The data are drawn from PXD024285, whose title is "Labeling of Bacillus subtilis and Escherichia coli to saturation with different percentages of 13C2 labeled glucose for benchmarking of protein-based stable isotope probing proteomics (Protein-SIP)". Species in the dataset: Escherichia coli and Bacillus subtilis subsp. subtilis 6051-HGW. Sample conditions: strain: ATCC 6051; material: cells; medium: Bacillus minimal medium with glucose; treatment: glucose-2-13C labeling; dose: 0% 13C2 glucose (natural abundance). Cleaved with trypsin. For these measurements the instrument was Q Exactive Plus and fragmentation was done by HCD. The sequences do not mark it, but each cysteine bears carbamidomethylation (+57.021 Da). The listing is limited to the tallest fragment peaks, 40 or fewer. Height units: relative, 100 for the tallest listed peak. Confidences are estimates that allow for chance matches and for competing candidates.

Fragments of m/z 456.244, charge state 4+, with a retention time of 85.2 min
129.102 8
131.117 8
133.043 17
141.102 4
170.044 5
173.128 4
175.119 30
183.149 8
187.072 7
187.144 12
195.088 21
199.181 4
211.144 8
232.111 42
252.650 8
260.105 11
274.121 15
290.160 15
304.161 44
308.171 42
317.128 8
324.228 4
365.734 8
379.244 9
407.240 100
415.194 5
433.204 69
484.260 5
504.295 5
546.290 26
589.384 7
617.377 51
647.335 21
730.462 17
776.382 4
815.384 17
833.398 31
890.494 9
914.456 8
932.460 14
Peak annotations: 175.12 -> y(1) +R; 304.16 -> y(2) +E; 433.20 -> y(3) +E; 546.29 -> y(4) +L; 647.34 -> y(5) +T; 776.38 -> y(6) +E; 833.40 -> y(7) +G; 932.46 -> y(8) +V; 195.09 -> b(2) +HG; 308.17 -> b(3) +I; 407.24 -> b(4) +V; 504.30 -> b(5) +P; 252.65 -> b(5) 2+; 617.38 -> b(6) +I; 730.46 -> b(7) +I; 365.73 -> b(7) 2+; 890.49 -> b(8) +C; 415.19 -> y(3)-H2O; 815.38 -> y(7)-H2O; 914.46 -> y(8)-H2O; 290.16 -> b(3)-H2O; 379.24 -> a(4); 589.38 -> a(6); 183.15 -> internal PI-CO; 187.07 -> internal GE; 211.14 -> internal PI; 232.11 -> internal CV-CO; 260.11 -> internal CV; 274.12 -> internal IC; 317.13 -> internal CVG; 324.23 -> internal PII; 484.26 -> internal PIIC; 133.04 -> imm. C(cam)
Shortlist:
#1 HGIVPIICVGETLEER | 99%
Bond coverage: 14 of 15
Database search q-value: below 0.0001
Protein match: Triosephosphate isomerase (tpiA, P27876)
Location: 119-134
Organism: Bacillus subtilis